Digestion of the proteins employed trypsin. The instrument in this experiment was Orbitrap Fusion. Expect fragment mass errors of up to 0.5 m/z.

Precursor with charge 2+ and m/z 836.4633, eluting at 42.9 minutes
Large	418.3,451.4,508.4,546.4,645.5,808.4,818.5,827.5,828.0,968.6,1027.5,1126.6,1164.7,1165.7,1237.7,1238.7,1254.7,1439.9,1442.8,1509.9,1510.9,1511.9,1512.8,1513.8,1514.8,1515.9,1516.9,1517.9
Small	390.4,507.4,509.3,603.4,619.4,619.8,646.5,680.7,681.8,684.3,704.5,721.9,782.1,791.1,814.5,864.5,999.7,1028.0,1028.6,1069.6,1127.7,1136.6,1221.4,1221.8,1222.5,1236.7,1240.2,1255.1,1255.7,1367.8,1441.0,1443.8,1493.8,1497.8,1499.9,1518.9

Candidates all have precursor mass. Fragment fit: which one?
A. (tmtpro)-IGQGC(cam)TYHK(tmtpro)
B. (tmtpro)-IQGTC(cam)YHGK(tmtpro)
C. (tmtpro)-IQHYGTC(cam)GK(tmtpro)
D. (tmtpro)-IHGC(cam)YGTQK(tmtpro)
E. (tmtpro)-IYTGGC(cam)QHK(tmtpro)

The answer is B, (tmtpro)-IQGTC(cam)YHGK(tmtpro). b and y ions with a match: 6 for A, 16 for B, 8 for C, 5 for D and 5 for E.

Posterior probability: 99%
Fragment ions:
451.4  y(1)
508.4  y(2)
645.5  y(3)
808.4  y(4)
968.6  y(5)
1069.6  y(6)
1126.6  y(7)
1254.7  y(8)
418.3  b(1)
546.4  b(2)
603.4  b(3)
704.5  b(4)
864.5  b(5)
1027.5  b(6)
1164.7  b(7)
1221.8  b(8)
1236.7  y(8)-H2O
390.4  a(1)
999.7  a(6)
1136.6  a(7)
827.5  prec-H2O++
509.3  y(2) M+1
646.5  y(3) M+1
1127.7  y(7) M+1
1165.7  b(7) M+1